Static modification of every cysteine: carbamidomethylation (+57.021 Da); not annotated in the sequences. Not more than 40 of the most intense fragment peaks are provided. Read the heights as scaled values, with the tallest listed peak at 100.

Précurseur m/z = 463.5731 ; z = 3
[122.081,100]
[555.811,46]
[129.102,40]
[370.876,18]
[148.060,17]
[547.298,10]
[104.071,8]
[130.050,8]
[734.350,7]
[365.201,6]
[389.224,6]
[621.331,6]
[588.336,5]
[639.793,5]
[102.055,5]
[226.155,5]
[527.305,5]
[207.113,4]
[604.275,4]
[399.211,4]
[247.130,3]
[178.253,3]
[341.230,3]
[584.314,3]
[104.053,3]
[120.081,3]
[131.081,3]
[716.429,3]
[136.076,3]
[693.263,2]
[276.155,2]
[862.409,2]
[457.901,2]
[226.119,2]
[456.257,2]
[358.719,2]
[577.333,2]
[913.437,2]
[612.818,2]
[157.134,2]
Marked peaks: 148.060 = y1+, 734.350 = y6+, 862.409 = y7+, 399.211 = b3+, 527.305 = b4+, 555.811 = b9++, 621.331 = b10++, 130.050 = y1-H2O+, 547.298 = b9-NH3++, 612.818 = b10-NH3++, 457.901 = parent-NH3+++, 341.230 = internal LRA, 456.257 = internal LRAD, 102.055 = imm. E, 104.053 = imm. M
Sequence: RQNKQLRADME
Conf.: very strong, 99%
Intensity explained: 34%
Bonds covered: 5 of 10
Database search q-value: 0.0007
From protein: Myosin-10 (MYH10, P35580)
Organism: Homo sapiens
Measured neutral mass: 1387.697 Da

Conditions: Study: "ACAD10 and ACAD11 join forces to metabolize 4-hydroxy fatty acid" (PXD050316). Derived from Homo sapiens. Sample details: material: cell lysate affinity pull-down; extract: anti-HA pull-down. Proteins were proteolysed with Glu-C. Note that the data were acquired on Orbitrap Fusion Lumos with HCD fragmentation.